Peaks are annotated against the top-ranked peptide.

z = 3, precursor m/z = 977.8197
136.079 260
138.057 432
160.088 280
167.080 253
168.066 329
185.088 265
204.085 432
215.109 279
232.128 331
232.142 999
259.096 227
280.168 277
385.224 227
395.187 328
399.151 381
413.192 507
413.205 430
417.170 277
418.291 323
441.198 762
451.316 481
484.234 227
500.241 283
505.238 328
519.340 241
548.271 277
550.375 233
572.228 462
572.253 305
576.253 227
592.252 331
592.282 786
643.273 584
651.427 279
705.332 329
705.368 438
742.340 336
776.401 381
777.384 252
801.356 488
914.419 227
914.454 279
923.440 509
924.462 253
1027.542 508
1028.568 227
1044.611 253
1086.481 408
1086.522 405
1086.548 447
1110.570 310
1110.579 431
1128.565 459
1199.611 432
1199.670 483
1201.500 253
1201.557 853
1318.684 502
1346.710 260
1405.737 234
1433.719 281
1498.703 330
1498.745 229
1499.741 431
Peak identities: y2 +GR at 232.142; y5 +TGD at 505.238; y8 +AIS at 776.401; y9 +F at 923.440; y10 +Y at 1086.522; y11 +D at 1201.557; y14 +PSL at 1498.703; b8 at 914.454; b9 +L at 1027.542; b11 +TA at 1199.611; b12 +F at 1346.710; b13 +S at 1433.719; y11-H2O++ at 592.282; b4-H2O at 399.151; b10-H2O at 1110.579; a13 at 1405.737; int(PSLD) at 413.205
Top hit: (ac)-ASTDIRDILTAFSPSLDYFAISTGDGR (0.90)
Formula: C129H199N33O45
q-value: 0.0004
Residues the ladder does not order: A1-I8, T10-A11, P14-L16, A20-S22, T23-D25, G26-R27

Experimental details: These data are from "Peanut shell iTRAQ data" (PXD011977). The sample material stems from Arachis hypogaea. Sample details: run type: fraction series; material: shell; extract: high-pH reversed-phase peptide fraction; itraq channels: mixed treatment conditions. Enzyme used for proteolysis: trypsin. Spectra were acquired on TripleTOF 5600.